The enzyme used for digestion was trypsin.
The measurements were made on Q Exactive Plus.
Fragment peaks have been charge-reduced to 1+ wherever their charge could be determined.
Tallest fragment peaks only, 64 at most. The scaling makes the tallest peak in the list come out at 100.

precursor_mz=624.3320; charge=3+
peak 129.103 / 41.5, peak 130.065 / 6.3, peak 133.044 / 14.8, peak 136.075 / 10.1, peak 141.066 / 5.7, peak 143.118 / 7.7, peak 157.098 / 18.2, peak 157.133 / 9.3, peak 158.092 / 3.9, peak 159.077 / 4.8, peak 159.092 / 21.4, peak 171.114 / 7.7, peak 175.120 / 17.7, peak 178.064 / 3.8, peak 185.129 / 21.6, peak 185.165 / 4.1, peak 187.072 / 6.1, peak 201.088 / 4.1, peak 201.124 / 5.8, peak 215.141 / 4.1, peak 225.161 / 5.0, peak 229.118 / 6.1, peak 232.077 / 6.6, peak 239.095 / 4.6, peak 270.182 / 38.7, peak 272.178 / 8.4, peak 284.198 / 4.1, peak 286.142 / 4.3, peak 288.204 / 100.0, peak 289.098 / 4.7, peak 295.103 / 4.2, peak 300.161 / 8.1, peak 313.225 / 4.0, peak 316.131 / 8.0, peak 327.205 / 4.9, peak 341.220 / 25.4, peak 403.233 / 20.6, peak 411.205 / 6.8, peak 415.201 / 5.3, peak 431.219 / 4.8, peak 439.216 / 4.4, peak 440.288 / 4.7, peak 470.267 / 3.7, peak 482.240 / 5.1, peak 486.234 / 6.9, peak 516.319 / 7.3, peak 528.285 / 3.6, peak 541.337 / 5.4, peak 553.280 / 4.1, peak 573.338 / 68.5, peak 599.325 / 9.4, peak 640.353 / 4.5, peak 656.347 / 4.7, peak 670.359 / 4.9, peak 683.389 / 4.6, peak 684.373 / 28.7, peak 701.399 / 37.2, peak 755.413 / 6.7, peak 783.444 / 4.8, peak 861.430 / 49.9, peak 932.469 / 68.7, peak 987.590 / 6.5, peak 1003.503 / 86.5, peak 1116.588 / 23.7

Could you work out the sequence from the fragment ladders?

Precursor: m/z 624.3320; charge: 3+; neutral mass: 1869.974 Da.

For the y series, read from the C-terminus and start from water plus a proton (19.018):
y1 175.120: +156.102 = R
y2 288.204: +113.084 = L/I
y3 403.233: +115.029 = D
y4 516.319: +113.086 = L/I
y5 573.338: +57.019 = G
y6 701.399: +128.061 = Q
y7 861.430: +160.031 = C(+57.02)
y8 932.469: +71.039 = A
y9 1003.503: +71.034 = A
y10 1116.588: +113.085 = L/I
Going from the last y ion to the whole peptide (MH+): 754.39 = an open gap

Reading from the N-terminal end, the b series starts at a proton (1.007):
b ion 157.098: +156.091 = a gap (could be R, or G + V, in either order)
b ion 270.182: +113.084 = L/I
b ion 341.220: +71.038 = A
b ion 440.288: +99.068 = V
b ion 755.413: +315.125 = a gap (could be E + W, in either order)

Combined: (156.091 Da)LAV(315.125 Da)LAAC[+57.0215]QGLDLR. These steps give only the mass of each gap. Any L could be I.

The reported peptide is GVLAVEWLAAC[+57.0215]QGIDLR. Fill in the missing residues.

Gap 156.091 -> GV (156.090)
Gap 315.125 -> EW (315.122)
Peptide mass: 1869.977 Da (calculated).

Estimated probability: 99%
Peak assignments:
a2 129.103
imm C(cam) 133.044
int AV-28 143.118
b2 157.098
int LA-28 157.133
y1-17 158.092
imm W 159.092
int AV 171.114
y1 175.120
int LA 185.129
int VE-28 201.124
int VE 229.118
int AC[+57.0215] 232.077
b3 270.182
int VLA 284.198
int GID 286.142
y2 288.204
int C[+57.0215]Q 289.098
int AVE 300.161
a4 313.225
int EW 316.131
b4 341.220
y3 403.233
int VEW 415.201
y7^2 431.219
b5 440.288
int AVEW 486.234
y4 516.319
int VEWL 528.285
y5 573.338
y6-18 683.389
y6-17 684.373
y6 701.399
b7 755.413
y7 861.430
y8 932.469
y9 1003.503
y10 1116.588